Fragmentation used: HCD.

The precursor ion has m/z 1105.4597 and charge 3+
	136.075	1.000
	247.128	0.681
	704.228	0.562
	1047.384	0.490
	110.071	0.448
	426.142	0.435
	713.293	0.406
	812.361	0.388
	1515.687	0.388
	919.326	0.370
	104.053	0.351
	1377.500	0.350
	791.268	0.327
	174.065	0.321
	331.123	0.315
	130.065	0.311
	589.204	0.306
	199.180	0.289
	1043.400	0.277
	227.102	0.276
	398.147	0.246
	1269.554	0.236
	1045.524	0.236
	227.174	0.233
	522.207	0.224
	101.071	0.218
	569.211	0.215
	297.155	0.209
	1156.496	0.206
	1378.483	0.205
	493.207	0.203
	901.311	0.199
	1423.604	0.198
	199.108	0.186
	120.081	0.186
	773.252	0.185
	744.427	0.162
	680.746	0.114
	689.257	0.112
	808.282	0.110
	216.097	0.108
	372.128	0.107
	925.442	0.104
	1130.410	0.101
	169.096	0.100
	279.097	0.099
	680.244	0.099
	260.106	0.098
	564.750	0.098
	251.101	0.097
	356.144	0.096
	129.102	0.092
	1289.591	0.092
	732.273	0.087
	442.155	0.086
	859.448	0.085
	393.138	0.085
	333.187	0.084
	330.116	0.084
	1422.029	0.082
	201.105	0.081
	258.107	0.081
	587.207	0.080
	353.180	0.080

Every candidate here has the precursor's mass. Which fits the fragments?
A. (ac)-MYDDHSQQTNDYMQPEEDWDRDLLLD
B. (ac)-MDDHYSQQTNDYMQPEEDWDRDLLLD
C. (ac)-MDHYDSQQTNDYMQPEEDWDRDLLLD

(ac)-MDHYDSQQTNDYMQPEEDWDRDLLLD (C). Looking at matched b and y ions, we get 12 for A, 12 for B and 14 for C.

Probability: 99%
Assignments:
101.07 imm. Q
104.05 imm. M
110.07 imm. H
136.08 imm. Y
199.11 internal PE-CO
199.18 internal LL-CO
216.10 internal SQ
227.10 internal PE
227.17 internal LL
247.13 y2
251.10 internal YD-CO
260.11 internal MQ
279.10 internal YD
331.12 internal DSQ
356.14 internal PEE
393.14 internal NDY
398.15 a3
426.14 b3
589.20 b4
680.24 b11-H2O^2
680.75 b11-NH3^2
689.26 b11^2
704.23 b5
744.43 y6
773.25 b6-H2O
791.27 b6
859.45 y7
901.31 b7-H2O
919.33 b7
1045.52 y8
1047.38 b8
1130.41 b9-H2O
1289.59 y10
1377.50 b11
1515.69 y12